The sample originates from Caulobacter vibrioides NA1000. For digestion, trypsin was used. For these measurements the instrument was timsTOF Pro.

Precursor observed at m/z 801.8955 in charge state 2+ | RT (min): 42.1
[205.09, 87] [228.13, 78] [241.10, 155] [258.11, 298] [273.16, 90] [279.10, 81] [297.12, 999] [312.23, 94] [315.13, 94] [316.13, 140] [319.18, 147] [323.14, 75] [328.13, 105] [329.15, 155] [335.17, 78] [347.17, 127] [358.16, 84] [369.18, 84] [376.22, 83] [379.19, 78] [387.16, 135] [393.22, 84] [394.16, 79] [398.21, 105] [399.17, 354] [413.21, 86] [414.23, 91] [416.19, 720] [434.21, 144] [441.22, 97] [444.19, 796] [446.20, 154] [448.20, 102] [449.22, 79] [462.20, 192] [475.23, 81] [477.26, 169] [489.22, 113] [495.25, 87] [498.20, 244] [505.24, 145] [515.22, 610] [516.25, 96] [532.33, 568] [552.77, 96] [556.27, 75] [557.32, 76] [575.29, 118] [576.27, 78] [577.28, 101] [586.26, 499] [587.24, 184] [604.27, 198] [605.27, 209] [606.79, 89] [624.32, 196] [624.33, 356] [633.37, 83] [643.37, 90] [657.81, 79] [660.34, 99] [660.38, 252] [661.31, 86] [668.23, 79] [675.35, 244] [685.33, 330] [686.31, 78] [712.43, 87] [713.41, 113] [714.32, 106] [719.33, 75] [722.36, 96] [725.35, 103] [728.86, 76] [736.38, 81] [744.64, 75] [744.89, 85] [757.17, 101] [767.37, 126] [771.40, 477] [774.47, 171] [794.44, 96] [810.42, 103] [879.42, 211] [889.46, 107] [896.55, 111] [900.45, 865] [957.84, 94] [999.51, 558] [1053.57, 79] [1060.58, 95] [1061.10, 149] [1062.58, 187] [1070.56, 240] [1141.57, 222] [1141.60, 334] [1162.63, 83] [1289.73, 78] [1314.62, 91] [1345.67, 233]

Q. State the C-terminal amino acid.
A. That is lysine (K).

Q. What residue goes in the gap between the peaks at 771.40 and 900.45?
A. gap=129.05; residue=glutamate (E); residue mass=129.04

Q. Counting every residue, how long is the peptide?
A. The peptide is 14 residues long.

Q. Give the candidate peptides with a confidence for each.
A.
* EQGFAAVEFFTQTK (prob. 99%)

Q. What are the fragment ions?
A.
  297.12 b3-H2O
  900.45 y7
  444.19 b4-H2O
  515.22 b5-H2O
  999.51 y8
  586.26 b6-H2O
  771.40 y6
  624.33 y5
  1141.60 y10
  685.33 b7-H2O
  258.11 b2
  1070.56 y9
  1345.67 y12
  604.27 b6
  462.20 b4
  587.24 b6-NH3
  477.26 y4
  434.21 a4
  347.17 GFAA internal
  315.13 b3
  376.22 y3
  686.31 b7-NH3
  728.86 y13-NH3^2

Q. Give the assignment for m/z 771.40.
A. The annotation at m/z 771.40 is y6, which stands for the last 6 residues (FFTQTK), charge 1+.

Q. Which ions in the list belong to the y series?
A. y3, y4, y5, y6, y7, y8, y9, y10 and y12.

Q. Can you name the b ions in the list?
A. b2, b3, b4 and b6.

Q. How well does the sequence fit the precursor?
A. The computed m/z is 801.8936; the error is therefore +2.4 ppm.